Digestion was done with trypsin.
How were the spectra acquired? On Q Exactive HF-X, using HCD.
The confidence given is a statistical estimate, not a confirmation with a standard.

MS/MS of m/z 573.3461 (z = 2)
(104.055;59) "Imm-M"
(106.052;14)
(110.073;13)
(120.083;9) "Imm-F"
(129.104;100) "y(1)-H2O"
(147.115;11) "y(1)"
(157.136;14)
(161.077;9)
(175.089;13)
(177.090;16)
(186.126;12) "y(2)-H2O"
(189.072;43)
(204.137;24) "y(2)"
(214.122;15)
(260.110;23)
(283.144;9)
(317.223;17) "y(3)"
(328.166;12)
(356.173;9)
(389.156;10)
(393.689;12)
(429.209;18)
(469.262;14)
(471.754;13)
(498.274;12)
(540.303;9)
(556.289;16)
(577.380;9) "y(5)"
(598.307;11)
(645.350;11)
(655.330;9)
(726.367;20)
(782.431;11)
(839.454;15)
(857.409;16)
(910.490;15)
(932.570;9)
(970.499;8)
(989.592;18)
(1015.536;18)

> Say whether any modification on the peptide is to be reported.
None to report.

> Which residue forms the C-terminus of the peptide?
Lysine (K)

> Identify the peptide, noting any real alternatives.
- MPVIAGFLIGK (confidence 90%)

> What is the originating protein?
histidine kinase (KII88_08575, A0AB35G0X2, Leuconostoc gelidum), residues 391 to 401; the same sequence is also encoded elsewhere (other genes: 1).